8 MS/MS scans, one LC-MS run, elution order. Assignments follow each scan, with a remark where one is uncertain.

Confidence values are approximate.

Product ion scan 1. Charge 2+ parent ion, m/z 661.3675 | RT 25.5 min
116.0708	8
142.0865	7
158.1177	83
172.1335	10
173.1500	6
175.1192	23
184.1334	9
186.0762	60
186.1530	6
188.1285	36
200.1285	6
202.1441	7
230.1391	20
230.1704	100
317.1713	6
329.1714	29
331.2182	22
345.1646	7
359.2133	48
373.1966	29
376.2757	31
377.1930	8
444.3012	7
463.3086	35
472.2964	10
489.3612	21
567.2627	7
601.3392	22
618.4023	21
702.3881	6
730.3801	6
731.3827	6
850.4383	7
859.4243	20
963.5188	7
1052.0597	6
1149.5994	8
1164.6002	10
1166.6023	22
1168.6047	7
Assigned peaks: nothing assigned
Call: unassigned

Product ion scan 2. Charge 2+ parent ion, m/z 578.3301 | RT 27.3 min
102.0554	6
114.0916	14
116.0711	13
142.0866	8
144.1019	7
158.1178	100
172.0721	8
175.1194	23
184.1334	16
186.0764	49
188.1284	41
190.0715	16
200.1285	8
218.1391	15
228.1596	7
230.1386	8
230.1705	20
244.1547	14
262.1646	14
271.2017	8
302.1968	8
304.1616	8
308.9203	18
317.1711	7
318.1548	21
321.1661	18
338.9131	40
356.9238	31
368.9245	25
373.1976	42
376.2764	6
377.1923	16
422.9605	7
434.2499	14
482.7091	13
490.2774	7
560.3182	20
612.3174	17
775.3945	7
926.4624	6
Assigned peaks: nothing assigned
Call: unassigned

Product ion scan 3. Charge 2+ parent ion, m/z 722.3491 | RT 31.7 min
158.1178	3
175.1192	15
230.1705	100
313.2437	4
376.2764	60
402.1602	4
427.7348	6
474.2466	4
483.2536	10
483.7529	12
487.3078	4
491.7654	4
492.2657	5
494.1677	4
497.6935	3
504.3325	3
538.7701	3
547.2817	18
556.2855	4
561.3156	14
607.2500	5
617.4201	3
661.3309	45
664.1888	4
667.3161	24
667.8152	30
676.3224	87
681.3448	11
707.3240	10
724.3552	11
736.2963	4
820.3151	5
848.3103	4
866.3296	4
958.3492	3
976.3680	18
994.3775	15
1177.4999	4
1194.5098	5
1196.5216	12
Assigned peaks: nothing assigned
Call: unassigned

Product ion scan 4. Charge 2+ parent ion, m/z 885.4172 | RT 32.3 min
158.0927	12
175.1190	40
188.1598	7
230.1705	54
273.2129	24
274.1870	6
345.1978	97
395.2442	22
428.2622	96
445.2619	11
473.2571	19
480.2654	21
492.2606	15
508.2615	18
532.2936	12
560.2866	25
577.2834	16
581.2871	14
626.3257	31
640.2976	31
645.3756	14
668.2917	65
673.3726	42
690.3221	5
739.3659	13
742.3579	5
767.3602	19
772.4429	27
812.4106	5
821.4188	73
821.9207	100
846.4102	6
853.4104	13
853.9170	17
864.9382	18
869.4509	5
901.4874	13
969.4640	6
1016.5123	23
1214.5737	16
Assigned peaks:
  175.1190 y_1+ +R
  274.1870 y_2+ +V
  492.2606 y_4+ +AM[+15.9949]
  345.1978 b_1+ +[+229.1629]-D
  473.2571 b_2+ +Q
  560.2866 b_3+ +S
  673.3726 b_4+ +L
  772.4429 b_5+ +V
  901.4874 b_6+ +E
  1016.5123 b_7+ +D
  158.0927 y_1-NH3+
  428.2622 y_4-CH4SO+
  690.3221 y_6-CH4SO+
  1214.5737 b_9-CH4SO+
  445.2619 a_2+
  532.2936 a_3+
  645.3756 a_4+
  230.1705 tag ion
Call: [+229.1629]-DQSLVEDM[+15.9949]DAM[+15.9949]VR - almost certain, 99%
Calculated mass: 1768.8174 Da
Precursor mass error: +1.4 ppm
Bond coverage: 10 of 12

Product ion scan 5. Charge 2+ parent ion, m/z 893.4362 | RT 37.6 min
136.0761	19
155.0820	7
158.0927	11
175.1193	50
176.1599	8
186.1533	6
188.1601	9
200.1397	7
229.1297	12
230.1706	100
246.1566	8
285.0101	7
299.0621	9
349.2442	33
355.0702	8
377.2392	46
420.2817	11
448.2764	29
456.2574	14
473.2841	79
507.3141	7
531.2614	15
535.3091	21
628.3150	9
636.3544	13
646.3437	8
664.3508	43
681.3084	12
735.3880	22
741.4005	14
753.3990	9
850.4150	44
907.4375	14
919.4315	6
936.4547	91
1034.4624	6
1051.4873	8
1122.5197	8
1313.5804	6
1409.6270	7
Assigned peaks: nothing assigned
Call: unassigned

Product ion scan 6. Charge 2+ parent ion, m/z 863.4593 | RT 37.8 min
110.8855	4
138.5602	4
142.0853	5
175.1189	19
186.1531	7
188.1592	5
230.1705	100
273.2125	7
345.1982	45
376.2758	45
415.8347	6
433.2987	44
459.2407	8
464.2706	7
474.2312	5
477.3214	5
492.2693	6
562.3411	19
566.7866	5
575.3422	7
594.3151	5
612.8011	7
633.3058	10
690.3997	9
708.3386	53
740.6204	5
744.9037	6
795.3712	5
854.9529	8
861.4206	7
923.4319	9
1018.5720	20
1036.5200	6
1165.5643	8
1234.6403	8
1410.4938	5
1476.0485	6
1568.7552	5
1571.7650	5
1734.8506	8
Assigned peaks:
  376.2758 y_1+ +K[+229.1629]
  433.2987 y_2+ +G
  562.3411 y_3+ +E
  690.3997 y_4+ +Q
  1018.5720 y_7+ +SQL
  1234.6403 y_9+ +TD
  345.1982 b_1+ +[+229.1629]-D
  492.2693 b_2+ +F
  708.3386 b_4+ +TD
  795.3712 b_5+ +S
  923.4319 b_6+ +Q
  1036.5200 b_7+ +L
  464.2706 a_2+
  854.9529 p-NH3++
  230.1705 tag ion
Call: [+229.1629]-DFTDSQLQEGK[+229.1629] - almost certain, 99%
Calculated mass: 1724.8987 Da
Precursor mass error: +3.1 ppm
Bond coverage: 9 of 10

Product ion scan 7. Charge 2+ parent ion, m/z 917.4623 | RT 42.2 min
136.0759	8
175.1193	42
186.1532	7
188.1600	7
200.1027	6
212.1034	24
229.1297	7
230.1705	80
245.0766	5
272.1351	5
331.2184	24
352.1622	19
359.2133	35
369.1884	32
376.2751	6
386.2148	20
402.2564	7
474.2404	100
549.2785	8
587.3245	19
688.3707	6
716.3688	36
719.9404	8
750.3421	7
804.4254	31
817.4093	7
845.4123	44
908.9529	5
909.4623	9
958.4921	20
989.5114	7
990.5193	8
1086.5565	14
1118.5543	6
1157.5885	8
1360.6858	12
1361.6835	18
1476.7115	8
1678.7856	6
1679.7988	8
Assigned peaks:
  175.1193 y_1+ +R
  386.2148 y_3+ +PN
  549.2785 y_4+ +Y
  989.5114 y_8+
  1118.5543 y_9+ +E
  1360.6858 y_11+ +LE
  359.2133 b_1+ +[+229.1629]-E
  474.2404 b_2+ +D
  587.3245 b_3+ +L
  716.3688 b_4+ +E
  845.4123 b_5+ +E
  958.4921 b_6+ +L
  1086.5565 b_7+ +Q
  1157.5885 b_8+ +A
  272.1351 y_2-NH3+
  369.1884 y_3-NH3+
  331.2184 a_1+
  688.3707 a_4+
  817.4093 a_5+
  908.9529 p-NH3++
  200.1027 internal QA
  212.1034 internal PN
  136.0759 imm(Y)
  230.1705 tag ion
  909.4623 p-NH3++ iso1
  990.5193 y_8+ iso1
  1361.6835 y_11+ iso1
Call: [+229.1629]-EDLEELQAQYPNR - almost certain, 99%
Calculated mass: 1832.9107 Da
Precursor mass error: -0.4 ppm
Bond coverage: 11 of 12

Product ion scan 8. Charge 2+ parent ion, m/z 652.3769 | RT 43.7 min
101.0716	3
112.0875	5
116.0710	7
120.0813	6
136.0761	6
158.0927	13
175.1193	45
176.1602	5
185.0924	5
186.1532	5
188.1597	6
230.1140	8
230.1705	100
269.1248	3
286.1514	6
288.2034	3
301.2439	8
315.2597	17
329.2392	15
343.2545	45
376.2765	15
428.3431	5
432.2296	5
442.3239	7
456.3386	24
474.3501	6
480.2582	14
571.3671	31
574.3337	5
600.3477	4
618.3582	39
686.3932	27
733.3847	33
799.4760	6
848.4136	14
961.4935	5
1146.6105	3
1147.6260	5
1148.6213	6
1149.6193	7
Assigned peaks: nothing assigned
Call: unidentified

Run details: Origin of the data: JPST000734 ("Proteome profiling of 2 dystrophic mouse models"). Sample: Mus musculus. The sample: strain: C57BL/6 background; material: tibialis anterior muscle; health: mixed: healthy and Duchenne muscular dystrophy models; time: 80 weeks of age; multiplexed genotypes: wild type, mdx, mdx52 (3 mice each); fraction: IEF fraction 02. Proteolytic enzyme: trypsin. Instrument: Q Exactive (fragmentation by HCD).